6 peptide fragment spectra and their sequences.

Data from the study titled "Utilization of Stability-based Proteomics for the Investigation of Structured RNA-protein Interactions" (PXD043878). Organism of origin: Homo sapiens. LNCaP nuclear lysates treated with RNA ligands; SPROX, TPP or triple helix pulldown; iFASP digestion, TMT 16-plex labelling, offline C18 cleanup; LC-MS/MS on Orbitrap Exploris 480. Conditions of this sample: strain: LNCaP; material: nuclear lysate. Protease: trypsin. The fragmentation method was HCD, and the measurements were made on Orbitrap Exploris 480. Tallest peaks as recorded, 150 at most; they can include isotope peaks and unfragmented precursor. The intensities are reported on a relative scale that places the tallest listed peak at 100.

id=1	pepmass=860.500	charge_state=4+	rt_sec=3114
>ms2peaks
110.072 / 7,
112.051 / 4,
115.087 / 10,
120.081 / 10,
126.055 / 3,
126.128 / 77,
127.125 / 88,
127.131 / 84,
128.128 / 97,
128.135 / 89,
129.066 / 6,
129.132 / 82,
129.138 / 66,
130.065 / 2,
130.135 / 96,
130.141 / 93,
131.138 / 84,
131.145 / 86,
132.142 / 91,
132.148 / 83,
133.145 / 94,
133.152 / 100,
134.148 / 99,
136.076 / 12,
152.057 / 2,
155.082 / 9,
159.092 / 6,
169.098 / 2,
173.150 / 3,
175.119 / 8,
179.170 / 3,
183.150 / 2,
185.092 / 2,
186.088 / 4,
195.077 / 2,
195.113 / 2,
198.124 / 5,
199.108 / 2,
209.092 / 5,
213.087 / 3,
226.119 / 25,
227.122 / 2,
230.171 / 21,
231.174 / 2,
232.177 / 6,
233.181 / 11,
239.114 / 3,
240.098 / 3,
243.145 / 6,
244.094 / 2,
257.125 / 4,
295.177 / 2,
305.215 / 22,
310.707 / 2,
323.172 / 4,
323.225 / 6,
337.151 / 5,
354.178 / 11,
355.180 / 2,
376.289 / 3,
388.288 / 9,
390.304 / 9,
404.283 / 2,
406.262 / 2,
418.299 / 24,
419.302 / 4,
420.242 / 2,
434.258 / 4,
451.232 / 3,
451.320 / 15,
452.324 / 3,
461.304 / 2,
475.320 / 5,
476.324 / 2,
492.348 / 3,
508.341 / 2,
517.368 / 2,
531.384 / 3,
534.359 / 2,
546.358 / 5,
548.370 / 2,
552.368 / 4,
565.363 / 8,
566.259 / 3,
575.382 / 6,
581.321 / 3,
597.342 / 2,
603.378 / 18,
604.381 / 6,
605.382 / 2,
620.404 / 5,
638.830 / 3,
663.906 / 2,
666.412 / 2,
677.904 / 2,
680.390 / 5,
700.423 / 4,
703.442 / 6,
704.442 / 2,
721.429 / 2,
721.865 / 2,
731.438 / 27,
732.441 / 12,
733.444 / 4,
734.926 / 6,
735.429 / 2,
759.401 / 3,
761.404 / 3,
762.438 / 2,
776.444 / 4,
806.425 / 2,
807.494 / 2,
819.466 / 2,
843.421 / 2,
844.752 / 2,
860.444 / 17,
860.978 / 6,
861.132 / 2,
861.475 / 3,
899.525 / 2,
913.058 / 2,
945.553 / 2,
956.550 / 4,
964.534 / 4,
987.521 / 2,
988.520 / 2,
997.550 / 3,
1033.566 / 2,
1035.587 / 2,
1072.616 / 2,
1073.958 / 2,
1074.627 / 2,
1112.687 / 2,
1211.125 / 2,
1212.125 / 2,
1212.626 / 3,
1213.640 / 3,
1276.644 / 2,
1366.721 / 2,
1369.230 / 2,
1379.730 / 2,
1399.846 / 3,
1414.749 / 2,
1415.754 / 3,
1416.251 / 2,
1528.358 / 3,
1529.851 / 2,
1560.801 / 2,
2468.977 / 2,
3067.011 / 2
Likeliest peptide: (tmtpro)-LQGGK(tmtpro)DFNM(ox)PLTISSLK(tmtpro)DGGK(tmtpro), 99%
Chemical formula: C128[13C]28H260N30[15N]8O44S
Protein: PDZ and LIM domain protein 5 (PDLIM5, Q96HC4)
Order taken from the database: G4-F7, M9-L11, T12-I13, S14-L16
Peak labels: y1 (451.320), y2 (508.341), y3 (565.363), y4 (680.390), y5 (1112.687), y8 (1399.846), y8(2+) (700.423), y10(2+) (807.494), b1 (418.299), b2 (546.358), b3 (603.378), b7(2+) (677.904), b8(2+) (734.926), a1 (390.304), a3 (575.382), imm F (120.081), tag ion (305.215), tag reporter (126.128), tag reporter (127.125), tag reporter (127.131), tag reporter (128.128), tag reporter (128.135), tag reporter (129.132), tag reporter (129.138), tag reporter (130.135), tag reporter (130.141), tag reporter (131.138), tag reporter (131.145), tag reporter (132.142), tag reporter (132.148), tag reporter (133.145), tag reporter (133.152), tag reporter (134.148), b1 13C (419.302), y1 13C (452.324), b3 13C (604.381), b3 13C2 (605.382), b8(2+) 13C (735.429)

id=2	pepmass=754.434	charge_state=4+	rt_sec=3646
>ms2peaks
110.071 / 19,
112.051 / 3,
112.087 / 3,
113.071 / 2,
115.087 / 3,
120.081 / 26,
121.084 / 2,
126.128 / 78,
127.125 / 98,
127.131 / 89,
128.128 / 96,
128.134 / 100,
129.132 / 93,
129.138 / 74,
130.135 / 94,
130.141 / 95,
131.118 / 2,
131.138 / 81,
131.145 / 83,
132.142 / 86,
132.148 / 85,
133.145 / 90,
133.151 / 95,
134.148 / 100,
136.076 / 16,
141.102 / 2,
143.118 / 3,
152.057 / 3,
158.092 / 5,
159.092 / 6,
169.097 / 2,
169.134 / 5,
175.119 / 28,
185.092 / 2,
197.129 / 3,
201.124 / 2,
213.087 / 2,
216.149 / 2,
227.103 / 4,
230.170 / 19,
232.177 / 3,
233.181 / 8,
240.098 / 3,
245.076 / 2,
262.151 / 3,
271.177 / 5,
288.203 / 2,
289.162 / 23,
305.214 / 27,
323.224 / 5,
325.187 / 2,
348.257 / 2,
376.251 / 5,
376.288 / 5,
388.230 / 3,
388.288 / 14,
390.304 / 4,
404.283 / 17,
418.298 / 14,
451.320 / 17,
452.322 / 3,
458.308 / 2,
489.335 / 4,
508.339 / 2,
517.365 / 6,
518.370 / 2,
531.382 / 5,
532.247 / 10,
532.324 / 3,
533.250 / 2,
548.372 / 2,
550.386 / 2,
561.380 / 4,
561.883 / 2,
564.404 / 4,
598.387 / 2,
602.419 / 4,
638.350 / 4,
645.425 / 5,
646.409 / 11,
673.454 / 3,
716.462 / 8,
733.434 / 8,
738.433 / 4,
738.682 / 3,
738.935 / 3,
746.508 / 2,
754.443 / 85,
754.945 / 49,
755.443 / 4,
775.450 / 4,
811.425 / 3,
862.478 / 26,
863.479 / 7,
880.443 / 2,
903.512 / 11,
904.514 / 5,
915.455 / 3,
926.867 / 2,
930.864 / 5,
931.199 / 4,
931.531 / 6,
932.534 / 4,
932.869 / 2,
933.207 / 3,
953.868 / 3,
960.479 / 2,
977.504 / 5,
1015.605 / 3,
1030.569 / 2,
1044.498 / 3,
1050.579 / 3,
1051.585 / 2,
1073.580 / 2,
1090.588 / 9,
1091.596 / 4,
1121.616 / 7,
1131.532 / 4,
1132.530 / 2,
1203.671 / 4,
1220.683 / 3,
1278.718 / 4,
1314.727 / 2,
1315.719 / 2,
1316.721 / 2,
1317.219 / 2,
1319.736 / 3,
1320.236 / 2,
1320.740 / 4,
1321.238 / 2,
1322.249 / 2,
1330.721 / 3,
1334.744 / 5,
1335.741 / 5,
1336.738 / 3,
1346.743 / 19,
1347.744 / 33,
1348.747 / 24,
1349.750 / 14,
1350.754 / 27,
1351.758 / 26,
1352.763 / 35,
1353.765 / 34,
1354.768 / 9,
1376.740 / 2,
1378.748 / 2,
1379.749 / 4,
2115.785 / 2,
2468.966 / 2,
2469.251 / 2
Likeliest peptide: (tmtpro)-VLQALEGLK(tmtpro)M(ox)VEK(tmtpro)DQDGGR, 90%
Chemical formula: C112[13C]21H227N29[15N]6O40S
Protein: Small ribosomal subunit protein eS19 (RPS19, P39019)
Order taken from the database: L5-G7, L8-D14, Q15-D16
Peak labels: y1 (175.119), y3 (289.162), y5 (532.247), b1 (404.283), b2 (517.365), b3 (645.425), b4 (716.462), b7 (1015.605), y1-NH3 (158.092), a1 (376.288), precursor-CH4SO(4+) (738.433), imm R-NH3 (112.087), tag ion (305.214), tag reporter (126.128), tag reporter (127.125), tag reporter (127.131), tag reporter (128.128), tag reporter (128.134), tag reporter (129.132), tag reporter (129.138), tag reporter (130.135), tag reporter (130.141), tag reporter (131.138), tag reporter (131.145), tag reporter (132.142), tag reporter (132.148), tag reporter (133.145), tag reporter (133.151), tag reporter (134.148), b2 13C (518.370), y5 13C (533.250), precursor-CH4SO(4+) 13C (738.682), precursor-CH4SO(4+) 13C2 (738.935)

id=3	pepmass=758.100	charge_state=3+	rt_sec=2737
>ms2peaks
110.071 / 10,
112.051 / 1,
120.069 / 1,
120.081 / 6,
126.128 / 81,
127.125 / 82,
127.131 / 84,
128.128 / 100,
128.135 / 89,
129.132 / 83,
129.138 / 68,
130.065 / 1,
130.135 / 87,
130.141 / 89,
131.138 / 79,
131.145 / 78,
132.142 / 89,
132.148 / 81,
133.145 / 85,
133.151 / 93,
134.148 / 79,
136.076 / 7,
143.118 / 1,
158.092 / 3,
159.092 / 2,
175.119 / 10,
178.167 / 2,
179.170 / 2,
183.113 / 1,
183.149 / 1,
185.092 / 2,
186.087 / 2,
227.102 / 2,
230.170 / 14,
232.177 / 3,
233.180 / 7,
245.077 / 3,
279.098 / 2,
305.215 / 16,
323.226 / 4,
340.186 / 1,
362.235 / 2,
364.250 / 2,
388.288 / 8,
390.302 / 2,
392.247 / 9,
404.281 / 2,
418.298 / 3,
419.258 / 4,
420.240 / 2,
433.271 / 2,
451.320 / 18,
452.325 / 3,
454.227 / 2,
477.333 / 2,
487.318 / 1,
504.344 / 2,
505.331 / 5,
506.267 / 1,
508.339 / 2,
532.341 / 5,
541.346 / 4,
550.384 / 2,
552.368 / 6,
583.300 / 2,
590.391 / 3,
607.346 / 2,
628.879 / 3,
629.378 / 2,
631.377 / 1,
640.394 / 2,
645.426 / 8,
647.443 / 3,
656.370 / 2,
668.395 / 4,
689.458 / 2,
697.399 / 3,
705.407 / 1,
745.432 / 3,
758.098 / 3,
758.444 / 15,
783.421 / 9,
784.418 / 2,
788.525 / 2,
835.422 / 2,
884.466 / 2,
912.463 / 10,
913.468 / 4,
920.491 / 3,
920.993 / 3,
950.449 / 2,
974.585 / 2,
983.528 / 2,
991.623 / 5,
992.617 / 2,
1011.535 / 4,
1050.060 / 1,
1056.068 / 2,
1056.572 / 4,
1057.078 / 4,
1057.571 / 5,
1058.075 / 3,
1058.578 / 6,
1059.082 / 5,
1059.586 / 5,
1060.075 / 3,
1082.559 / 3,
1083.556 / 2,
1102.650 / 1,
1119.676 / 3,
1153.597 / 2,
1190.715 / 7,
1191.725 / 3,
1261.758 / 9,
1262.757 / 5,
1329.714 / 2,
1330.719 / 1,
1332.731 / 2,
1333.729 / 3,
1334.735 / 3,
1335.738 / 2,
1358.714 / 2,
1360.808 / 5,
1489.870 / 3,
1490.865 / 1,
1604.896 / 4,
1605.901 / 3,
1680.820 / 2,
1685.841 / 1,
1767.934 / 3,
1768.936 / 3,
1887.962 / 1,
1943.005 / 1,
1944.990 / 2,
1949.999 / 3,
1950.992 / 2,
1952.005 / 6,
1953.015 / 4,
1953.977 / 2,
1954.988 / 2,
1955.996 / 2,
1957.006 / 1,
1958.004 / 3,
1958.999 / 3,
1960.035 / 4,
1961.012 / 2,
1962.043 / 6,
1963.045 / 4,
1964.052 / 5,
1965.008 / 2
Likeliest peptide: (tmtpro)-SLYDEVAAQGEVVRK(tmtpro), 99%
Chemical formula: C88[13C]14H168N22[15N]4O31
Protein: Bifunctional glutamate/proline--tRNA ligase (EPRS1, P07814)
Order taken from the database: G10-R14
Peak labels: y1 (451.320), y6 (991.623), y7 (1119.676), y8 (1190.715), y9 (1261.758), y9(2+) (631.377), y10 (1360.808), y11 (1489.870), y11(2+) (745.432), y12 (1604.896), y13 (1767.934), b1 (392.247), b2 (505.331), b3 (668.395), b4 (783.421), b5 (912.463), b6 (1011.535), b7 (1082.559), b8 (1153.597), y2-NH3 (590.391), y3-NH3 (689.458), y4-NH3 (788.525), y6-NH3 (974.585), y7-NH3 (1102.650), b2-H2O (487.318), a1 (364.250), a2 (477.333), a3 (640.394), a5 (884.466), precursor(3+) (758.098), imm Y (136.076), tag ion (305.215), tag reporter (126.128), tag reporter (127.125), tag reporter (127.131), tag reporter (128.128), tag reporter (128.135), tag reporter (129.132), tag reporter (129.138), tag reporter (130.135), tag reporter (130.141), tag reporter (131.138), tag reporter (131.145), tag reporter (132.142), tag reporter (132.148), tag reporter (133.145), tag reporter (133.151), tag reporter (134.148), y1 13C (452.325), b4 13C (784.418), b5 13C (913.468), b7 13C (1083.556), y8 13C (1191.725), y9 13C (1262.757), y11 13C (1490.865), y12 13C (1605.901), y13 13C (1768.936)

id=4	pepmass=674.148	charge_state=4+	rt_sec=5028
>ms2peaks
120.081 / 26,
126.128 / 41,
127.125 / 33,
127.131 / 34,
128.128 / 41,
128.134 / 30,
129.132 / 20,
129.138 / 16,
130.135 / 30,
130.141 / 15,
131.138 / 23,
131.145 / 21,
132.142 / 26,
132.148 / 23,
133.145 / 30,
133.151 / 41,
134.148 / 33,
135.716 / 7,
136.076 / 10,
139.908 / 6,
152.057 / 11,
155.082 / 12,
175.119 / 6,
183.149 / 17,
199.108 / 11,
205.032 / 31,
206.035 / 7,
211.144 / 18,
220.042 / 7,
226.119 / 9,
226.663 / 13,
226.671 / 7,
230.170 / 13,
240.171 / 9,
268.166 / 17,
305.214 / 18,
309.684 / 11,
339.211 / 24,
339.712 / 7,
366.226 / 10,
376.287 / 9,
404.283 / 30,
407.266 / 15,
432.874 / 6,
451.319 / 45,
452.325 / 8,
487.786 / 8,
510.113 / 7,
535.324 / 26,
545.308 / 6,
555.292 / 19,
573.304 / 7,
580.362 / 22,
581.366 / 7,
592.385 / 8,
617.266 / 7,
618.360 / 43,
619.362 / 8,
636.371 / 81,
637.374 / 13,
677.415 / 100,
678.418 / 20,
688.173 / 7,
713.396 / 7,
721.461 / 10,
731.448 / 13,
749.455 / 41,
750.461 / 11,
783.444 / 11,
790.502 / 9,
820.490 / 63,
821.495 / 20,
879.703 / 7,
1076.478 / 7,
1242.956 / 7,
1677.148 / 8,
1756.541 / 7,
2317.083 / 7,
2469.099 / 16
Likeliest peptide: (tmtpro)-VMTIAPGLFGTPLLTSLPEK(tmtpro), 90%
Chemical formula: C113[13C]14H211N23[15N]4O33S
Protein: 3-hydroxyacyl-CoA dehydrogenase type-2 (HSD17B10, Q99714)
Order taken from the database: P6-S16
Peak labels: y1 (451.319), y2 (580.362), y3 (677.415), y3(2+) (339.211), y4 (790.502), b1 (404.283), b2 (535.324), b3 (636.371), b4 (749.455), b5 (820.490), b3-H2O (618.360), b4-H2O (731.448), a1 (376.287), a4 (721.461), int(PG) (155.082), int(PL-CO) (183.149), int(TP) (199.108), int(PL) (211.144), int(APG) (226.119), int(PGL) (268.166), int(PGLFGT) (573.304), imm F (120.081), tag ion (305.214), tag reporter (126.128), tag reporter (127.125), tag reporter (127.131), tag reporter (128.128), tag reporter (128.134), tag reporter (129.132), tag reporter (129.138), tag reporter (130.135), tag reporter (130.141), tag reporter (131.138), tag reporter (131.145), tag reporter (132.142), tag reporter (132.148), tag reporter (133.145), tag reporter (133.151), tag reporter (134.148), y3(2+) 13C (339.712), y1 13C (452.325), y2 13C (581.366), b3-H2O 13C (619.362), b3 13C (637.374), y3 13C (678.418), b4 13C (750.461), b5 13C (821.495)

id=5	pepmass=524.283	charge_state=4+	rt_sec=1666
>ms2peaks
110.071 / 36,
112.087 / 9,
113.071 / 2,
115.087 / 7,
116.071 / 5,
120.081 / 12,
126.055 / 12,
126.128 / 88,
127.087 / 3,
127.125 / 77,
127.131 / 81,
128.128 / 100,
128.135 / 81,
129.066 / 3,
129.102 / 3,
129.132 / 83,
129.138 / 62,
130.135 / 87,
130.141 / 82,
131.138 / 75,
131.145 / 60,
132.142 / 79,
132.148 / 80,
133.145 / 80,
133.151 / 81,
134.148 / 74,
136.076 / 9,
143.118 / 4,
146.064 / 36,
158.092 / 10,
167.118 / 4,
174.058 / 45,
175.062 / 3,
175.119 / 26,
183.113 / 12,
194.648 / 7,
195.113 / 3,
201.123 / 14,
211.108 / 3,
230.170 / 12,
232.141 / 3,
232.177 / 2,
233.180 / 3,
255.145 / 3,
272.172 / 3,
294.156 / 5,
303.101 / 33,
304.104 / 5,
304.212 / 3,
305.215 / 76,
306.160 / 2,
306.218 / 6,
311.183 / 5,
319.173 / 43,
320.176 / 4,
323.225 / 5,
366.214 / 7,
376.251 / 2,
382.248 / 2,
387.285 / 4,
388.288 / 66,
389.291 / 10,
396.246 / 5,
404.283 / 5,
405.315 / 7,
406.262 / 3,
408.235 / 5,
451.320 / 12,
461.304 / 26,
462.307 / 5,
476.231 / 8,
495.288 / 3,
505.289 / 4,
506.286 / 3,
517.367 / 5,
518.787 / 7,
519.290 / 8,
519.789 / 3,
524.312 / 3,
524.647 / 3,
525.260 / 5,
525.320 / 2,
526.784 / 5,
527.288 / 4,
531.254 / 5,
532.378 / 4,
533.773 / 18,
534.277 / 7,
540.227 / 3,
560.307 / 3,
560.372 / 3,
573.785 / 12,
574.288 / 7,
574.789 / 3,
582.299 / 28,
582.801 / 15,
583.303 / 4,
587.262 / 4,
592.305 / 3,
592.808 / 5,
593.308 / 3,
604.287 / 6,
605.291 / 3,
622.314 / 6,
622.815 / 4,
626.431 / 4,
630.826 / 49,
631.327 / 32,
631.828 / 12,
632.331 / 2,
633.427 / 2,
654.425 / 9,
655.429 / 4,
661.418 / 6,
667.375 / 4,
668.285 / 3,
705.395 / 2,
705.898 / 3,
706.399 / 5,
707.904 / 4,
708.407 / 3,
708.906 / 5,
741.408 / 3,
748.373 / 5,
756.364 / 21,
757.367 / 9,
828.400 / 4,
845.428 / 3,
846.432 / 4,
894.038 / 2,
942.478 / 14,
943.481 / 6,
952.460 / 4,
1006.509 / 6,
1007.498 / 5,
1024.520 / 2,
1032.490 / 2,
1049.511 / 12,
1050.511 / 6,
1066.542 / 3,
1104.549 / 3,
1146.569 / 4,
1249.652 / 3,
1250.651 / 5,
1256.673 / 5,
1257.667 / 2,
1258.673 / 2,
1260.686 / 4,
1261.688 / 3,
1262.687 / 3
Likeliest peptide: (ac)-MEVK(tmtpro)PPPGRPQPDSGR, 99%
Chemical formula: C84[13C]7H149N25[15N]2O27S
Protein: Heterogeneous nuclear ribonucleoprotein A3 (HNRNPA3, P51991)
Order taken from the database: V3-K4, P7-R9, P10-Q11, P12-D13
Peak labels: y1 (175.119), y2 (232.141), y3 (319.173), y5 (531.254), y7 (756.364), y10 (1066.542), y10(2+) (533.773), y11(2+) (582.299), y12(2+) (630.826), b1 (174.058), b2 (303.101), y1-NH3 (158.092), y9-NH3 (952.460), y10-NH3 (1049.511), y11-NH3 (1146.569), y11-NH3(2+) (573.785), y12-NH3(2+) (622.314), a1 (146.064), int(PGR) (311.183), int(PPGR) (408.235), int(PPPGR) (505.289), int(EVK(tmtpro)) (661.418), imm R-NH3 (112.087), tag ion (305.215), tag reporter (126.128), tag reporter (127.125), tag reporter (127.131), tag reporter (128.128), tag reporter (128.135), tag reporter (129.132), tag reporter (129.138), tag reporter (130.135), tag reporter (130.141), tag reporter (131.138), tag reporter (131.145), tag reporter (132.142), tag reporter (132.148), tag reporter (133.145), tag reporter (133.151), tag reporter (134.148), b1 13C (175.062), b2 13C (304.104), tag ion 13C (306.218), y3 13C (320.176), y10(2+) 13C (534.277), y11-NH3(2+) 13C (574.288), y11-NH3(2+) 13C2 (574.789), y11(2+) 13C (582.801), y11(2+) 13C2 (583.303), y12-NH3(2+) 13C (622.815), y12(2+) 13C (631.327), y12(2+) 13C2 (631.828), y12(2+) 13C3 (632.331), y7 13C (757.367), y10-NH3 13C (1050.511)

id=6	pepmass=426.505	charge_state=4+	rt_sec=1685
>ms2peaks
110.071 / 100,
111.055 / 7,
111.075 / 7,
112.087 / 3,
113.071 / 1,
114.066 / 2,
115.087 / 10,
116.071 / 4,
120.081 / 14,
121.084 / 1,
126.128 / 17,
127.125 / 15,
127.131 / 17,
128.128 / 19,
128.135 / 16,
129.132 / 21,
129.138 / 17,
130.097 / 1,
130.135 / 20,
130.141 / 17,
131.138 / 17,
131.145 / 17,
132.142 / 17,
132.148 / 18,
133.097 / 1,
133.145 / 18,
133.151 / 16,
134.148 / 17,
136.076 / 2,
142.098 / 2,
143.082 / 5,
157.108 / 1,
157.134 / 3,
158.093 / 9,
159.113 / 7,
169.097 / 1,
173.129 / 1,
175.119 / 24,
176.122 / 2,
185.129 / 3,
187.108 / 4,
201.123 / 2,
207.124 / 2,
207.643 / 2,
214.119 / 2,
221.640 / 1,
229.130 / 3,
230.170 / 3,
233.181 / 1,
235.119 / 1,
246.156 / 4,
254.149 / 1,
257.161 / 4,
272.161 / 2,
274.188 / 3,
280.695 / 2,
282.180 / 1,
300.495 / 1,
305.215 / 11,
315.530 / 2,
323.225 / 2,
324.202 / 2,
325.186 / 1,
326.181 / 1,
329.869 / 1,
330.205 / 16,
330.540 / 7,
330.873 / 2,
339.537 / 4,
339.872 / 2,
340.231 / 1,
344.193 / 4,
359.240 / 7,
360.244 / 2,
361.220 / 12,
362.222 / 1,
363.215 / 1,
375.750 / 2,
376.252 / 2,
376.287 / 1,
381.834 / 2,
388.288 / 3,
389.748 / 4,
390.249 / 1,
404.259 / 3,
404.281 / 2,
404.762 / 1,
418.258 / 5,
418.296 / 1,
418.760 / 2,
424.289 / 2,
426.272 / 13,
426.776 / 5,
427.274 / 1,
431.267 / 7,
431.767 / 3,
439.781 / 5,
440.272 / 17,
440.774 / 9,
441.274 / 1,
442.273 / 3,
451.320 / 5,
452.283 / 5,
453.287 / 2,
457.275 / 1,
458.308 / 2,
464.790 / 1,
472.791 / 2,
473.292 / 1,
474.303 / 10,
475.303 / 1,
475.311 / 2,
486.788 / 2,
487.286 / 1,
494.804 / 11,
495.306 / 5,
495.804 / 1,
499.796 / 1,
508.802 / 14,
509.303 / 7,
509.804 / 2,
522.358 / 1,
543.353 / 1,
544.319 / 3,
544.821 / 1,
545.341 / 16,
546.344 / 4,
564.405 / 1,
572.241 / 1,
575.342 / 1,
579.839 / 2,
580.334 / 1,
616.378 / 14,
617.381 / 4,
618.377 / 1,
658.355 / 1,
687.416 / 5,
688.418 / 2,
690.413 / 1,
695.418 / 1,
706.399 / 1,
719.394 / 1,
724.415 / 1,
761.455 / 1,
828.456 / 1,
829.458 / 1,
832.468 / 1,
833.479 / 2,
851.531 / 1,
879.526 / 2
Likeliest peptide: (tmtpro)-VRFATHAAALSVR, 99%
Chemical formula: C70[13C]7H128N22[15N]2O19
Protein: Splicing factor, proline- and glutamine-rich (SFPQ, P23246)
Order taken from the database: F3-A4
Peak labels: y1 (175.119), y2 (274.188), y3 (361.220), y4 (474.303), y5 (545.341), y6 (616.378), y7 (687.416), b1 (404.281), b2(2+) (280.695), b4(2+) (389.748), b5(2+) (440.272), b6(2+) (508.802), b6(3+) (339.537), b7(2+) (544.319), b7(3+) (363.215), b8(2+) (579.839), y1-H2O (157.108), y1-NH3 (158.093), y2-NH3 (257.161), y3-NH3 (344.193), y4-NH3 (457.275), b2-NH3 (543.353), b5-H2O(2+) (431.267), b6-H2O(2+) (499.796), a1 (376.287), int(AA-CO) (115.087), int(AA) (143.082), int(AL-CO) (157.134), int(SV-CO) (159.113), int(SV-H2O) (169.097), int(LS-CO) (173.129), int(AL) (185.129), int(SV) (187.108), int(LS) (201.123), int(AAA) (214.119), int(ALS-H2O) (254.149), int(ALS) (272.161), imm H (110.071), imm R-NH3 (112.087), imm F (120.081), tag ion (305.215), tag reporter (126.128), tag reporter (127.125), tag reporter (127.131), tag reporter (128.128), tag reporter (128.135), tag reporter (129.132), tag reporter (129.138), tag reporter (130.135), tag reporter (130.141), tag reporter (131.138), tag reporter (131.145), tag reporter (132.142), tag reporter (132.148), tag reporter (133.145), tag reporter (133.151), tag reporter (134.148), imm H 13C (111.075), imm F 13C (121.084), y1 13C (176.122), b6(3+) 13C (339.872), y3 13C (362.222), b4(2+) 13C (390.249), b5-H2O(2+) 13C (431.767), b5(2+) 13C (440.774), b5(2+) 13C2 (441.274), y4 13C (475.303), y4 13C (475.311), b6(2+) 13C (509.303), b6(2+) 13C2 (509.804), b7(2+) 13C (544.821), y5 13C (546.344), y6 13C (617.381), y7 13C (688.418)